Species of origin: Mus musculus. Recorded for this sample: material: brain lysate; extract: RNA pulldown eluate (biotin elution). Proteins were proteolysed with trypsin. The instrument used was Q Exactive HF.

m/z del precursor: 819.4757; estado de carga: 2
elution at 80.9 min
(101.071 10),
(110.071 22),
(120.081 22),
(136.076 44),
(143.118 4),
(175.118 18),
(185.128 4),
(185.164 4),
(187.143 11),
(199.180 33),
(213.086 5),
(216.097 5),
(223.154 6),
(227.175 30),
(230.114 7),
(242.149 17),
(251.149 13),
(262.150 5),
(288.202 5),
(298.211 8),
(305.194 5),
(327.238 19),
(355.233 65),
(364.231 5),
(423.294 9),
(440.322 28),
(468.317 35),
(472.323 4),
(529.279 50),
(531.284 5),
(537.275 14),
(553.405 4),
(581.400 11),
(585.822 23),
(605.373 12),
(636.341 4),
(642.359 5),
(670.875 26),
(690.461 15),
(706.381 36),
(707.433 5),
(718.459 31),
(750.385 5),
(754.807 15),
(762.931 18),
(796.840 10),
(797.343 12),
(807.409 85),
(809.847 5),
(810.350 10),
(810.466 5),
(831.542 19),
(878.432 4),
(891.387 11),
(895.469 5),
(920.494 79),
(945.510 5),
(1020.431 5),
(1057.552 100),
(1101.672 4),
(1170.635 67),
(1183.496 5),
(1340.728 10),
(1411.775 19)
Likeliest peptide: ILAGILHLGNVGFASR [0.99]
Modifications: none; Theoretical neutral mass: 1636.9413 Da; Precursor mass error: -2.7 ppm; Share of listed intensity explained: 78%; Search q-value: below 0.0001; Measured neutral mass: 1636.937 Da; Order taken from the database: G12-A14
Ions assigned: {"175.118": "y1", "262.150": "y2", "537.275": "y5", "636.341": "y6", "750.385": "y7", "807.409": "y8", "920.494": "y9", "1057.552": "y10", "529.279": "y10^2", "1170.635": "y11", "585.822": "y11^2", "642.359": "y12^2", "1340.728": "y13", "670.875": "y13^2", "1411.775": "y14", "762.931": "y15^2", "227.175": "b2", "298.211": "b3", "355.233": "b4", "468.317": "b5", "581.400": "b6", "718.459": "b7", "831.542": "b8", "1101.672": "b11", "199.180": "a2", "327.238": "a4", "440.322": "a5", "553.405": "a6", "690.461": "a7", "810.466": "p-18^2", "185.128": "int LA", "223.154": "int LH-28", "242.149": "int LAG", "251.149": "int LH", "364.231": "int ILH", "110.071": "H immonium", "120.081": "F immonium"}